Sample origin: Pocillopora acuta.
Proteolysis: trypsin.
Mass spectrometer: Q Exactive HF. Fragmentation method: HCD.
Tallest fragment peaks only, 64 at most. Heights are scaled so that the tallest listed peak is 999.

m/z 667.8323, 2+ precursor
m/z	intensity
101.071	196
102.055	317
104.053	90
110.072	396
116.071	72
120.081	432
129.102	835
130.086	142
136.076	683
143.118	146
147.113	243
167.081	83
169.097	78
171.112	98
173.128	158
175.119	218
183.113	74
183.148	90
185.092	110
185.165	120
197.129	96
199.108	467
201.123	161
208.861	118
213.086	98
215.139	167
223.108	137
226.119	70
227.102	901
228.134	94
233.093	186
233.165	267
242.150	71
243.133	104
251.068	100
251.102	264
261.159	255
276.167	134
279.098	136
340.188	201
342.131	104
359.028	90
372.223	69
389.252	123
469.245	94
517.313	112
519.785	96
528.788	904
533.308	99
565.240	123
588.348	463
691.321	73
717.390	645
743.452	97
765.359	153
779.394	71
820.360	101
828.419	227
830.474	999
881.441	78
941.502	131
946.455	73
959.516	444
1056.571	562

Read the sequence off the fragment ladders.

Converting the precursor at m/z 667.8323 (2+) to neutral mass gives 1333.650 Da.

From the C-terminus, the y series, with water plus one proton (19.018) as its origin:
y2 276.167: +257.149 = possibly E + K, or R + T
y3 389.252: +113.085 = L/I
y4 517.313: +128.061 = Q
y5 588.348: +71.035 = A
y6 717.390: +129.042 = E
y7 830.474: +113.084 = L/I
y8 959.516: +129.042 = E
y9 1056.571: +97.055 = P
Intact peptide (MH+) less the final y ion: 278.09 = possibly D + Y, or M + M(+15.99)

That gives <gap 278.09>PELEAQL<gap 257.149>; these steps do not settle the rest. L = Leu or Ile.

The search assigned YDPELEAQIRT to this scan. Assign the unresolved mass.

YD weighs 278.090, for the gap of 278.09.
RT weighs 257.149, for the gap of 257.149.
Calculated mass 1333.651 Da; observed 1333.650 Da.

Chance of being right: 99%
Assigned peaks: 101.071 (Imm-Q); 102.055 (y1-H2O); 136.076 (Imm-Y); 185.092 (int DP-CO); 199.108 (int PE-CO); 213.086 (int DP); 215.139 (int EL-CO); 227.102 (int PE); 242.150 (int QI); 243.133 (int EL); 251.102 (a2); 276.167 (y2); 279.098 (b2); 340.188 (int PEL); 342.131 (int DPE); 372.223 (y3-NH3); 389.252 (y3); 517.313 (y4); 519.785 (y9-H2O^2); 528.788 (y9^2); 588.348 (y5); 717.390 (y6); 830.474 (y7); 941.502 (y8-H2O); 959.516 (y8); 1056.571 (y9)